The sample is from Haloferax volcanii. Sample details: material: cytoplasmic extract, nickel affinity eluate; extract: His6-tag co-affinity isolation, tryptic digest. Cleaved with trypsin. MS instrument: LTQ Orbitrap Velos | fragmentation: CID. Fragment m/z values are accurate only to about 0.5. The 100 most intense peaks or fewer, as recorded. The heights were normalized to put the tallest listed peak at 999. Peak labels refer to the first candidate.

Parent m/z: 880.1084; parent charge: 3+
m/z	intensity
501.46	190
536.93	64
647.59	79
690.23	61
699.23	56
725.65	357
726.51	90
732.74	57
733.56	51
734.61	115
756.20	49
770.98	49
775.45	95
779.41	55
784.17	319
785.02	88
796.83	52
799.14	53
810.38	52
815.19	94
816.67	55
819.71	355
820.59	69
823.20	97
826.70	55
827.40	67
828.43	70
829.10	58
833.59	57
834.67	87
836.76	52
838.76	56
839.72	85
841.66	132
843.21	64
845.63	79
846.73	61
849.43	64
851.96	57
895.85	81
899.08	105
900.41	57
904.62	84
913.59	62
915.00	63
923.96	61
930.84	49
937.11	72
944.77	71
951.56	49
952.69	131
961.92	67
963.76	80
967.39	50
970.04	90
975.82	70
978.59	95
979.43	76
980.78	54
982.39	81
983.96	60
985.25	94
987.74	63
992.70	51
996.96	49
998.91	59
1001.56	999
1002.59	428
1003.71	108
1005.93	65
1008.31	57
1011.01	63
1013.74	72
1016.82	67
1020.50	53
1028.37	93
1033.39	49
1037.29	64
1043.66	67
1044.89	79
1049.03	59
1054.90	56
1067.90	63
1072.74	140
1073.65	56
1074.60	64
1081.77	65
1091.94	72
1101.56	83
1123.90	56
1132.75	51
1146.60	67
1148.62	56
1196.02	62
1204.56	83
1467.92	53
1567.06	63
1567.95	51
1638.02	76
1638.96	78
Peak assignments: 833.59 y8; 904.62 y9 +A; 1001.56 y10 +P; 501.46 y10²⁺; 1072.74 y11 +A; 815.19 y17²⁺; 647.59 b6; 1081.77 b10; 1467.92 b14; 1567.06 b15 +V; 784.17 b15²⁺; 1638.02 b16 +A; 819.71 b16²⁺; 1204.56 b24²⁺; 725.65 b14-H2O²⁺; 734.61 b7 or b14²⁺; 1002.59 y10 13C; 1073.65 y11 13C; 1567.95 b15 13C; 1638.96 b16 13C
Leading candidate: ALYDALSEFADVTAVAPATDQSAVGR
Est. probability: 90%
Chemical formula: C115H180N30O41
Protein: 5'-nucleotidase SurE (surE1, D4GXG7)
Location: 21-46
Measured neutral mass: 2637.303 Da